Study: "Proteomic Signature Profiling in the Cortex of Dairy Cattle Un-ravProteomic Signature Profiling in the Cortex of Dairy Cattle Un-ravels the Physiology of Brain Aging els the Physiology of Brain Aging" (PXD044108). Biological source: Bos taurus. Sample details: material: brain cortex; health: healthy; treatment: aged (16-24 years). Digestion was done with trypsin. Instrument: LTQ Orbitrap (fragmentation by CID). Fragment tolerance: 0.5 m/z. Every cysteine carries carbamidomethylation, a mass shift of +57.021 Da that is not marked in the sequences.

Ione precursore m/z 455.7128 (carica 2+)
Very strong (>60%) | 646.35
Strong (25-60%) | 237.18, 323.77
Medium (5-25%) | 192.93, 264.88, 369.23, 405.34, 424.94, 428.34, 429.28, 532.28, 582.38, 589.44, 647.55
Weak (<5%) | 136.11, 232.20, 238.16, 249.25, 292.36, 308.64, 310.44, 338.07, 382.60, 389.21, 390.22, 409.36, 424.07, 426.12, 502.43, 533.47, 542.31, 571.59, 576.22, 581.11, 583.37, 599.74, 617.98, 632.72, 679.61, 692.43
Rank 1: TYGGYHGR, probability 99%
Modifications: none
Calculated mass: 909.4093 Da
Precursor error: +1.9 ppm
Explained intensity: 67%
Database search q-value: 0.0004
Stretches of unproven order: G7-R8
Peak assignments: 646.35 [y6]; 237.18 [a2]; 323.77 [y6^2]; 405.34 [y7^2]; 589.44 [y5]; 369.23 [y3]; 532.28 [y4]; 136.11 [Imm-Y]; 542.31 [b5]; 232.20 [y2]; 533.47 [y4 isotope]